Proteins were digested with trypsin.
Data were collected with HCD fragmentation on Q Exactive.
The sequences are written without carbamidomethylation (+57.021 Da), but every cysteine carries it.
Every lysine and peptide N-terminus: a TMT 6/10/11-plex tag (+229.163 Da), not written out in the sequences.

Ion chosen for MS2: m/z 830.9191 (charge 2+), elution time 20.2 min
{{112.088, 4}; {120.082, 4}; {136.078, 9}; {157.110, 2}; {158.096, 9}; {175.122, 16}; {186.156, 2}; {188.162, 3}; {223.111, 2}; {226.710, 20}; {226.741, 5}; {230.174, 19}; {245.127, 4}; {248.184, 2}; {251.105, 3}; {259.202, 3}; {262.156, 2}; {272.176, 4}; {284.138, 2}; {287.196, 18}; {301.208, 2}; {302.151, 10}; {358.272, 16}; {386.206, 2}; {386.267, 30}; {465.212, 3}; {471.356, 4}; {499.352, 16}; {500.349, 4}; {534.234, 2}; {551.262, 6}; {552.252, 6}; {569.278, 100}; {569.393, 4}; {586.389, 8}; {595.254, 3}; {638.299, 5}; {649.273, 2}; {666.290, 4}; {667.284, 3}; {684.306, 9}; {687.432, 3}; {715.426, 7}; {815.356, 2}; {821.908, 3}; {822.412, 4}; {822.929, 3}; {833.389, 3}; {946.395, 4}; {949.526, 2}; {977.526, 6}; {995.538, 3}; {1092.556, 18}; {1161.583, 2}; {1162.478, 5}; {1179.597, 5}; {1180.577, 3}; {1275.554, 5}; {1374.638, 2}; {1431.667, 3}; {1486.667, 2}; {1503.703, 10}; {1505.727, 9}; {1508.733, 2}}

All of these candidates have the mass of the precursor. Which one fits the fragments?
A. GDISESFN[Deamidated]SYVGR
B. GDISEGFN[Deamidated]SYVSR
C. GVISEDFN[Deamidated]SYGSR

C.

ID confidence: near certain, 99%
Fragment annotation: 175.122 y1+, 262.156 y2+, 569.278 y5+, 684.306 y6+, 946.395 y8+, 1162.478 y10+, 1275.554 y11+, 638.299 y11++, 1374.638 y12+, 287.196 b1+, 386.267 b2+, 499.352 b3+, 586.389 b4+, 715.426 b5+, 977.526 b7+, 1092.556 b8+, 1179.597 b9+, 157.110 y1-H2O+, 158.096 y1-NH3+, 245.127 y2-NH3+, 302.151 y3-NH3+, 465.212 y4-NH3+, 551.262 y5-H2O+, 552.252 y5-NH3+, 666.290 y6-H2O+, 667.284 y6-NH3+, 1161.583 b9-H2O+, 259.202 a1+, 358.272 a2+, 471.356 a3+, 687.432 a5+, 949.526 a7+, 821.908 parent-H2O++, 822.412 parent-NH3++, 223.111 SY-CO internal, 251.105 SY internal, 112.088 Imm-R-NH3, 120.082 Imm-F, 136.078 Imm-Y, 230.174 whole tag, 500.349 b3+ isotope